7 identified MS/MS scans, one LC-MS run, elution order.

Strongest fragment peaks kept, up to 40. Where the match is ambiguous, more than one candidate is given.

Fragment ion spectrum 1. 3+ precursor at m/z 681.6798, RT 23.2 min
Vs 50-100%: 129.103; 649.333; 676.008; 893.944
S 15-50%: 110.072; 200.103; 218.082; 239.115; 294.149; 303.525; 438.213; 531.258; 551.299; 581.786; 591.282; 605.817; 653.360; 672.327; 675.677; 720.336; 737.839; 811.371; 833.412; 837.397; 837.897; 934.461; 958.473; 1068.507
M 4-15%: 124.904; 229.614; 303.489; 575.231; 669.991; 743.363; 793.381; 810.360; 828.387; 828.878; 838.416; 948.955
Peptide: KQLAQSSQTHTIESGNASR (high)
Bonds covered: 7 of 18
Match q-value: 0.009
From protein: PspA/IM30 family protein (KB449_21300, A0ABT6TL28)
Stretches of unproven order: K1-Q2, A4-Q5, S6-H10, S14-R19
Ions assigned:
H immonium	110.072
internal AQ	200.103
internal TH	239.115
y6	591.282
b11^2	605.817
b12-H2O^2	653.360
precursor-H2O^3	675.677
precursor-NH3^3	676.008
y7	720.336
y14^2	737.839
y16-H2O^2	828.387
y16-NH3^2	828.878
y8	833.412
y16^2	837.397
y16^2 M+1	837.897
y17^2	893.944
y9	934.461
y18-H2O^2	948.955

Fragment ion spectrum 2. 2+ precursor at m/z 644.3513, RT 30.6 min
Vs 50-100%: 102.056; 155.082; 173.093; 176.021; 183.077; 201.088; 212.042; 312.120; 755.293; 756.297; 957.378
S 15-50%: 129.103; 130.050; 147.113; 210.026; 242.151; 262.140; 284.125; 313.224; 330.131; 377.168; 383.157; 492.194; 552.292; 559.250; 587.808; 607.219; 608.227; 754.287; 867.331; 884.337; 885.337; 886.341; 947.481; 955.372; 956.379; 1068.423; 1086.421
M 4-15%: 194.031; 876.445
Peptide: IAGVADETEVRK (high)
Bonds covered: 6 of 11
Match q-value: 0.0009
From protein: Protein translocase subunit SecD (secD, A0ABT6TDK3)
Stretches of unproven order: D6-R11
Ions assigned:
E immonium	102.056
y1-H2O	129.103
y1	147.113
b3	242.151
y10^2	552.292
y11^2	587.808
y7	876.445
y8	947.481

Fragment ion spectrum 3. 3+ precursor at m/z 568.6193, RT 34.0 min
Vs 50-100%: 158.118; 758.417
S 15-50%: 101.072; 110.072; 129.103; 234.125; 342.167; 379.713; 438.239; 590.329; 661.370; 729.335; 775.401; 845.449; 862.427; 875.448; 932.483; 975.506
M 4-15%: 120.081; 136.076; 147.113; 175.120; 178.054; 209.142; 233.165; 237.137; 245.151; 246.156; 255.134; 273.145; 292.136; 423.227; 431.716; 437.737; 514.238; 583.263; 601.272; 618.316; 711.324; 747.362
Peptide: HVNYSQLSDDEIRK (very high)
Bonds covered: 7 of 13
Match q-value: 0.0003
From protein: Polysaccharide deacetylase family sporulation protein PdaB (pdaB, A0ABT6T9D6)
Stretches of unproven order: H1-V2, N3-Y4, D9-R13
Ions assigned:
Q immonium	101.072
H immonium	110.072
y1-H2O	129.103
Y immonium	136.076
y1	147.113
a2	209.142
b2	237.137
b5-H2O^2	292.136
y7^2	431.716
b4	514.238
b5-H2O	583.263
b5	601.272
b6-H2O	711.324
b6	729.335
y6	775.401
y7	862.427
y8	975.506

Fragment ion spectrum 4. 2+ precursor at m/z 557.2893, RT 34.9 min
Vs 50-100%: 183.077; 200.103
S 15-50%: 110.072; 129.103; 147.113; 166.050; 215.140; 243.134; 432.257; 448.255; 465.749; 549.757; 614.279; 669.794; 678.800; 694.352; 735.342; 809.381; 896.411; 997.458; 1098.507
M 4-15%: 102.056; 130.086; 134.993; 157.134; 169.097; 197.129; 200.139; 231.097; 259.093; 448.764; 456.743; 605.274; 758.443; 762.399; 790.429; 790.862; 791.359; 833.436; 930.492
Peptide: SMHGVENVIK (high)
Bonds covered: 3 of 9
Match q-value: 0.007
From protein: 3-deoxy-7-phosphoheptulonate synthase (aroF, A0ABT6TCX7)
Stretches of unproven order: S1-M2, G4-I9
Ions assigned:
E immonium	102.056
H immonium	110.072
y1-H2O	129.103
y1-NH3	130.086
y1	147.113
y8^2	448.255
y7	758.443
Further peaks fit a co-eluting peptide: AQIEETTSDFDREK, 3+, precursor 556.93. Ions: b2 200.103, y3 432.257, y5 694.352, y6 809.381, y7 896.411, y8 997.458, y9 1098.507

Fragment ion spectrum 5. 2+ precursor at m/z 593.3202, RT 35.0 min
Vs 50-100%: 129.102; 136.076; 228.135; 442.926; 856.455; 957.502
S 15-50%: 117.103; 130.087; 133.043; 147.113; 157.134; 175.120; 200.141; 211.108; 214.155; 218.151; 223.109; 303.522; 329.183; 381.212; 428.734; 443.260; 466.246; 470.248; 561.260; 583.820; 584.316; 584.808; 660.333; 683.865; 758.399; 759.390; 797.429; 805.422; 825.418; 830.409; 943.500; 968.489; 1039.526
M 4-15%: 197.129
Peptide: RPPDLPEYAK (high)
Bonds covered: 4 of 9
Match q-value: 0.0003
From protein: Type 1 glutamine amidotransferase domain-containing protein (KB449_15960, A0ABT6TI13)
Stretches of unproven order: R1-D4, L5-E7
Ions assigned:
y1-H2O	129.102
y1-NH3	130.087
Y immonium	136.076
y1	147.113
y2-H2O	200.141
y2	218.151
y3	381.212
b4	466.246
precursor-H2O^2	584.316
precursor-NH3^2	584.808
b7	805.422
b8	968.489
b9	1039.526

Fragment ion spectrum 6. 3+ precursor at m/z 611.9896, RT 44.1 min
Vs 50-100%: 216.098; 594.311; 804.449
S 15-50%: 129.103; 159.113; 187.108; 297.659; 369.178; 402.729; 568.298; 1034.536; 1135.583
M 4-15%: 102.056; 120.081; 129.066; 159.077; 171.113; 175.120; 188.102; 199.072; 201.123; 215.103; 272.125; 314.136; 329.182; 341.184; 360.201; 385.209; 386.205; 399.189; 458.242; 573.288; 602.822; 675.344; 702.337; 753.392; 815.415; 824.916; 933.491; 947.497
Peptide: TNLGVDVTTEPLPHANR (very high)
Bonds covered: 11 of 16
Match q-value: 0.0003
From protein: Peptide ABC transporter substrate-binding protein (KB449_21935, A0ABT6TL90)
Stretches of unproven order: T1-N2, D6-V7, P11-L12, P13-H14, A15-N16
Ions assigned:
E immonium	102.056
internal LG	171.113
y1	175.120
internal VD-CO	187.108
a2	188.102
b2-NH3	199.072
internal VT	201.123
internal VD	215.103
b2	216.098
internal GVD	272.125
y5^2	297.659
b3	329.182
y3	360.201
b4-NH3	369.178
internal LGVD	385.209
b4	386.205
y7^2	402.729
y8-H2O^2	458.242
y10^2	568.298
y5	594.311
y12^2	675.344
y14^2	753.392
y7	804.449
y8	933.491
y9	1034.536
y10	1135.583

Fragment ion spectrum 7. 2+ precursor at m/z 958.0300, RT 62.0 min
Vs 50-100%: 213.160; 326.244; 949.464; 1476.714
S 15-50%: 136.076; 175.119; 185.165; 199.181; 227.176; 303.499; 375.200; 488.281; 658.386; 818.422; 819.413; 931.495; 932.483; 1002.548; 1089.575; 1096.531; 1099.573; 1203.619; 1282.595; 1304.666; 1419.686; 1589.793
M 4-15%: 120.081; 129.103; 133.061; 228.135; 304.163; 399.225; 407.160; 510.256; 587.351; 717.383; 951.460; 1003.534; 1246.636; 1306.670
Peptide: VLLLGDTNSALC(cam)AVLAER (high)
Bonds covered: 16 of 17
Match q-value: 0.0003
From protein: UDP-N-acetylglucosamine 2-epimerase (Non-hydrolyzing) (wecB, A0ABT6TC46)
Stretches of unproven order: V1-L2
Ions assigned:
y1	175.119
a2	185.165
internal LL-CO	199.181
b2	213.160
internal LL	227.176
y2	304.163
b3	326.244
y3	375.200
internal LLGD	399.225
y4	488.281
y5	587.351
y6	658.386
y7	818.422
y8	931.495
y9	1002.548
y10	1089.575
y11	1203.619
y12	1304.666
y13	1419.686
y14	1476.714
y15	1589.793

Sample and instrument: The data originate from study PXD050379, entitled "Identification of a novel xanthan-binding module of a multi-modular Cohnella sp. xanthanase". The analysed material came from Cohnella sp. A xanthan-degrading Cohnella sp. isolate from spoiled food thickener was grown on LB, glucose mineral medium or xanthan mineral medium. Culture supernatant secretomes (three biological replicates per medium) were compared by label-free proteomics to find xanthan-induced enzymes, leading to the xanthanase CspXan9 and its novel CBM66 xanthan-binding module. The sample: strain: 56 VKM B-36720; genome: JAZDQE000000000; material: culture supernatant (secretome); extract: in-gel tryptic digest. The enzyme used for digestion was trypsin. Fragmentation by HCD; spectra measured on Q Exactive HF.